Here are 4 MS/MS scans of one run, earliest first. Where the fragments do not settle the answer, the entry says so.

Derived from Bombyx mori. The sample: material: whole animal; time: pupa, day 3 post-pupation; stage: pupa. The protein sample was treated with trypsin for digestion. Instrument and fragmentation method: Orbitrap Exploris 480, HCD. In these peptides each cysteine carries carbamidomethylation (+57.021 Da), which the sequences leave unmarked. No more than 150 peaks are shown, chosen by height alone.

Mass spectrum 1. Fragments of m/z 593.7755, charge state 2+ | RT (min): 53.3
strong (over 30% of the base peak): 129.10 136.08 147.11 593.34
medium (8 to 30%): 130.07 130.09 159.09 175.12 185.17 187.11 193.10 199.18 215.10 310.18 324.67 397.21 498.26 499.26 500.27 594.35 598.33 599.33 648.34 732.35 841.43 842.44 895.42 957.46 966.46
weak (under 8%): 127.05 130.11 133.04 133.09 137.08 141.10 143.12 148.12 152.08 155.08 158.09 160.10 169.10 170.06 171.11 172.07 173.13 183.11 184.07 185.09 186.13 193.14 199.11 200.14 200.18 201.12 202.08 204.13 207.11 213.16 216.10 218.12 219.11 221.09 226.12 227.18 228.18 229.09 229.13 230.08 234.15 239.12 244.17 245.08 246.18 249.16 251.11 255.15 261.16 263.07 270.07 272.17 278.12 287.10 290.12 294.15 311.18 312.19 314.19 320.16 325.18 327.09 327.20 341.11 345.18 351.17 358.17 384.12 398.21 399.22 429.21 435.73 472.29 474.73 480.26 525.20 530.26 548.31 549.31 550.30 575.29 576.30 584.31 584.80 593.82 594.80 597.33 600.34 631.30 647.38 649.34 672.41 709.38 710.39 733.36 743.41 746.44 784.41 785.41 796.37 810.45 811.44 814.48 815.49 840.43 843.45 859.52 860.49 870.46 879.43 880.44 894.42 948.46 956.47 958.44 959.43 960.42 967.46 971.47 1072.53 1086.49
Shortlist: unknown

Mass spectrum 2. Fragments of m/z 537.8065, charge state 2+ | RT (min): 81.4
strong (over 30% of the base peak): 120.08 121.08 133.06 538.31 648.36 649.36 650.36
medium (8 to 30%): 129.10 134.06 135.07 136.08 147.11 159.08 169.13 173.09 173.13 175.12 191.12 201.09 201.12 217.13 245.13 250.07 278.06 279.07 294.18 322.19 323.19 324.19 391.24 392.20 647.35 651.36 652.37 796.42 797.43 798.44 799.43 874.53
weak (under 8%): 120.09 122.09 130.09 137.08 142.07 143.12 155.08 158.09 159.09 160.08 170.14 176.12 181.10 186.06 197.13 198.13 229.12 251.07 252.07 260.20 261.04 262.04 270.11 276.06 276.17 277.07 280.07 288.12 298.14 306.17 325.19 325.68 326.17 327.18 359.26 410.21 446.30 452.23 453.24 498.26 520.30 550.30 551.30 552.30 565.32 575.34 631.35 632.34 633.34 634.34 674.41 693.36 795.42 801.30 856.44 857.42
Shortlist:
1) AESLVESVLK - 0.90
Intensity explained: 11%; Cleavages seen: 8 of 9; Residues whose order the peaks leave open: A1-E2
Peak labels:
y1: 147.11
y2: 260.20
y3: 359.26
y4: 446.30
y5: 575.34
y6: 674.41
y8: 874.53
b2: 201.09
b3: 288.12
y1-H2O: 129.10
y1-NH3: 130.09
b3-H2O: 270.11
a2: 173.09

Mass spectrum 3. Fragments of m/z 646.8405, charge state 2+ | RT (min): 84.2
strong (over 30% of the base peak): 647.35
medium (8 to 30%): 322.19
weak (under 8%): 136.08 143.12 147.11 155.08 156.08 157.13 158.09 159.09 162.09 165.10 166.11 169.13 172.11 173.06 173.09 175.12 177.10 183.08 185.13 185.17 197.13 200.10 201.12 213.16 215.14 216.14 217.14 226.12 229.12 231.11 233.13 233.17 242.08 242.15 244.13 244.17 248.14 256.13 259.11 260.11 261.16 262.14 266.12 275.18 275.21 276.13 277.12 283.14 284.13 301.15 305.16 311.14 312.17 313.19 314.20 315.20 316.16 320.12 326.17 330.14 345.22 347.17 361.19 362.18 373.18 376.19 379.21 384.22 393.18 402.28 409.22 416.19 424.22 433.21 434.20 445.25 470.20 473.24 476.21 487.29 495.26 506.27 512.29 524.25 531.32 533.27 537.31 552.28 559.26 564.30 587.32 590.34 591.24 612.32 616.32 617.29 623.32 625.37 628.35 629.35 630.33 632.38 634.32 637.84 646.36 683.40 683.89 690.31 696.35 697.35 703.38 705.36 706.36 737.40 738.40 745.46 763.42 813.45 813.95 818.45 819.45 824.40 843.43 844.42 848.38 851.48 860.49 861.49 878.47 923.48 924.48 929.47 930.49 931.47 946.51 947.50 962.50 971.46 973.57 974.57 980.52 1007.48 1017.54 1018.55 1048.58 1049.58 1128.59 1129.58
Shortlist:
1) FQAQLAQLMDK - 0.99
Intensity explained: 16%; Cleavages seen: 9 of 10; Residues whose order the peaks leave open: F1-Q2
Peak labels:
y1: 147.11
y2: 262.14
y3: 393.18
y4: 506.27
y5: 634.32
y6: 705.36
y7: 818.45
y8: 946.51
y9: 1017.54
b2: 276.13
b3: 347.17
y2-H2O: 244.13
y5-NH3: 617.29
y8-NH3: 929.47
y10-H2O++: 564.30
b2-NH3: 259.11
b3-NH3: 330.14
a2: 248.14
p-H2O++: 637.84
AQL internal: 313.19
AQLA internal: 384.22
b2-NH3 13C: 260.11
y6 13C: 706.36
y7 13C: 819.45
y8 13C: 947.50
y9 13C: 1018.55

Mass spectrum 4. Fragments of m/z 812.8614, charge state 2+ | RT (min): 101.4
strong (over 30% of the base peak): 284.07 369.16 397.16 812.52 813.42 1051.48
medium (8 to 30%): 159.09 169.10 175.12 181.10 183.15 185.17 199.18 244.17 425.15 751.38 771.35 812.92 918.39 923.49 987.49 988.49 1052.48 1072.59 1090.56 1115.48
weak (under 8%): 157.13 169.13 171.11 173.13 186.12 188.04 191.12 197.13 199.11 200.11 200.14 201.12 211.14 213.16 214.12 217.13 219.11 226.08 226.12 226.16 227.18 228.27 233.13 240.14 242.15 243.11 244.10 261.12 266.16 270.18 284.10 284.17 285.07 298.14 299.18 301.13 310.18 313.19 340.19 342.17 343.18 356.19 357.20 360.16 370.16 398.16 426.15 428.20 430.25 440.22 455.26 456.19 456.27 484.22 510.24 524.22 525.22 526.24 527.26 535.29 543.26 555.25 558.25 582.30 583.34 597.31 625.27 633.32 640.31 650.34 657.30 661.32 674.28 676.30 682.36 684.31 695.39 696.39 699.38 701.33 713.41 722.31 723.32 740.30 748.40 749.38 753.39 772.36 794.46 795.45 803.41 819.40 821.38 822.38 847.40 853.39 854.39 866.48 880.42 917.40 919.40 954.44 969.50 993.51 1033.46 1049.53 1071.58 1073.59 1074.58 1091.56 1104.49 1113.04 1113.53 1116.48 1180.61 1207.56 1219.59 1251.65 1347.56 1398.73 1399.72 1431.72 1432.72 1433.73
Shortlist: no confident match